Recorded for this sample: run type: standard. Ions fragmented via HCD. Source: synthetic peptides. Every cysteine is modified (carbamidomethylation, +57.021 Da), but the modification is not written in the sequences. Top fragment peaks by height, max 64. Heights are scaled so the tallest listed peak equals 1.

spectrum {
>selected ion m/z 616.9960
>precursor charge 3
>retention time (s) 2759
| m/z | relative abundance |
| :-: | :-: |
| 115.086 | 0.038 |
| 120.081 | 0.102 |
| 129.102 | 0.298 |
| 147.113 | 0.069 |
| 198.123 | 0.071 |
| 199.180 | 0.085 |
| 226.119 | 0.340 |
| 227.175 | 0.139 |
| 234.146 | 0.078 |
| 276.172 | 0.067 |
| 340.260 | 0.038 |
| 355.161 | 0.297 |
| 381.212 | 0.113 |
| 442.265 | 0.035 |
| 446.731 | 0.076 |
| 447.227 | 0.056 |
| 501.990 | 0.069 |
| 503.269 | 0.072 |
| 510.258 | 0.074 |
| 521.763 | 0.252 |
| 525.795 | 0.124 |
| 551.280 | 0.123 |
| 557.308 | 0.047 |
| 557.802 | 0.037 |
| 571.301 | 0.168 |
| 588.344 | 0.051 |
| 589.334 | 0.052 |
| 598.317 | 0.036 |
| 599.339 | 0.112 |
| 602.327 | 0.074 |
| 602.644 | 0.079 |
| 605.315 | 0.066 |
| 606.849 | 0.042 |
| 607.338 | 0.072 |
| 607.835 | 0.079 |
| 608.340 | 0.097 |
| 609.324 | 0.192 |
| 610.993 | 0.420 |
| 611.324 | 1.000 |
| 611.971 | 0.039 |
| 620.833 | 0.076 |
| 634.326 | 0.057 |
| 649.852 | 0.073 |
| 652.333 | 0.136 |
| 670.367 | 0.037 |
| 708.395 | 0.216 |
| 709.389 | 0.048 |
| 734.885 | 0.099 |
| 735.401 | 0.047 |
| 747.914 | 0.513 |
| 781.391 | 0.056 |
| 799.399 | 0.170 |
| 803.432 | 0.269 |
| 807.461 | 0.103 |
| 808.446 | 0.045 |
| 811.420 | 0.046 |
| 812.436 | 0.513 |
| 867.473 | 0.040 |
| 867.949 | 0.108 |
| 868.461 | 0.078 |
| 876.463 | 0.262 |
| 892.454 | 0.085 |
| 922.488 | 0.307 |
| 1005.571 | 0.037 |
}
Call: PQEPVTFKDVVVEFSK
Posterior probability: 99%
Modifications: none; Elemental formula: C86H133N19O26; Calculated monoisotopic mass: 1847.9669 Da; Precursor mass error: -0.4 ppm; Backbone bonds with an ion: 14 of 15; Stretches of unproven order: P4-V5
Fragment matches: immonium F 120.081, y1-H2O 129.102, y1 147.113, a2 198.123, b2 226.119, y2 234.146, FK internal 276.172, b3 355.161, y3 381.212, KDVV internal 442.265, y4 510.258, b9²⁺ 521.763, y9²⁺ 525.795, b5 551.280, b10²⁺ 571.301, y5 609.324, parent-H2O³⁺ 610.993, parent-NH3³⁺ 611.324, b11²⁺ 620.833, y11²⁺ 649.852, b6 652.333, b12²⁺ 670.367, y6 708.395, b13²⁺ 734.885, y13²⁺ 747.914, b7-H2O 781.391, b7 799.399, y14-H2O²⁺ 803.432, y7 807.461, y14²⁺ 812.436, y15-NH3²⁺ 867.949, y15²⁺ 876.463, y8 922.488